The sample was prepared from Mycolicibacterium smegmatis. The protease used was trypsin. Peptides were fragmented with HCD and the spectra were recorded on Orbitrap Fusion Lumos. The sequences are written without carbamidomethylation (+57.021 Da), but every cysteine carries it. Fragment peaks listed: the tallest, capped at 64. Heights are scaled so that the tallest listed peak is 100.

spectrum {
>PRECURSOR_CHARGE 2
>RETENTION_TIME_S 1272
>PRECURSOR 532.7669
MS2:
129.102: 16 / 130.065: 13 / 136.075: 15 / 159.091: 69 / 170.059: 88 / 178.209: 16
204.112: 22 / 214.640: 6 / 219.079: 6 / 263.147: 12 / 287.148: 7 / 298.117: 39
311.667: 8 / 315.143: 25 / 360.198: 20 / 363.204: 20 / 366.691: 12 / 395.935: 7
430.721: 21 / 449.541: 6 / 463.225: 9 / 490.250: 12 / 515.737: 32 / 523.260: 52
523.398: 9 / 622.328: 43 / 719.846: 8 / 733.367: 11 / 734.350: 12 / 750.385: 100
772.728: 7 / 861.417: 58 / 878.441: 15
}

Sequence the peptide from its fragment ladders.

The precursor is at m/z 532.7669, its charge is 2+, and its neutral mass is 1063.519 Da.

The y series is read from the C-terminus and starts from water plus a proton (19.018):
y? 360.198: +341.180 = an unassigned stretch
y? 523.260: +163.062 = Y
y? 622.328: +99.068 = V
y? 750.385: +128.057 = Q
y? 878.441: +128.056 = Q
Gap from the last y ion to MH+: 186.09 = W

These singly charged ions give only part of the sequence: WQQVY[gap 341.180].

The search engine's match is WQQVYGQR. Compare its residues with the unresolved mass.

Gap 341.180 -> GQR (341.181)
Calculated mass 1063.520 Da; observed 1063.519 Da.

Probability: 0.99
Peak assignments: y3 at 360.198; y4 at 523.260; y5 at 622.328; y5++ at 311.667; y6 at 750.385; y7 at 878.441; b2 at 315.143; y7-NH3 at 861.417; b2-NH3 at 298.117; a2 at 287.148; imm Y at 136.075; imm W at 159.091